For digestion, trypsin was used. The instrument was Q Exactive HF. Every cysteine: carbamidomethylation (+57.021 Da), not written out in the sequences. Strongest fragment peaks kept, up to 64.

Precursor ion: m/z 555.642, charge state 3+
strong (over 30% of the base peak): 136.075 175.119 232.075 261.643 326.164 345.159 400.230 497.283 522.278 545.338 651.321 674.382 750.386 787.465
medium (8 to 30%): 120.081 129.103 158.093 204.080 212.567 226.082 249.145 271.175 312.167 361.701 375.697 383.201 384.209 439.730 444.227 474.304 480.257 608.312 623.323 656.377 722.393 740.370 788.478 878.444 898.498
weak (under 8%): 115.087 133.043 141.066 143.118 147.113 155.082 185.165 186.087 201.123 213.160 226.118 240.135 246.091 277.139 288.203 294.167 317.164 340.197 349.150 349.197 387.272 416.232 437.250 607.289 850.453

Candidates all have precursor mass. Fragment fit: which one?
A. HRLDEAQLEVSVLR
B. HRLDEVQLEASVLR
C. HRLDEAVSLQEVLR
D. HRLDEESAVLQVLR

B, which is HRLDEVQLEASVLR. Matches among the b and y ions: 9 for A, 16 for B, 8 for C and 8 for D.

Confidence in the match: 99%
Matched peaks:
ion	m/z
y1	175.119
y2	288.203
y3	387.272
y4	474.304
y5	545.338
y6	674.382
y7	787.465
b2	294.167
b4	522.278
b4++	261.643
b5	651.321
b5++	326.164
b6	750.386
b6++	375.697
b7	878.444
b7++	439.730
y1-NH3	158.093
y2-NH3	271.175
y6-H2O	656.377
y8-NH3	898.498
b2-NH3	277.139
a5	623.323
a6	722.393
a7	850.453
internal VL-CO	185.165
internal VL	213.160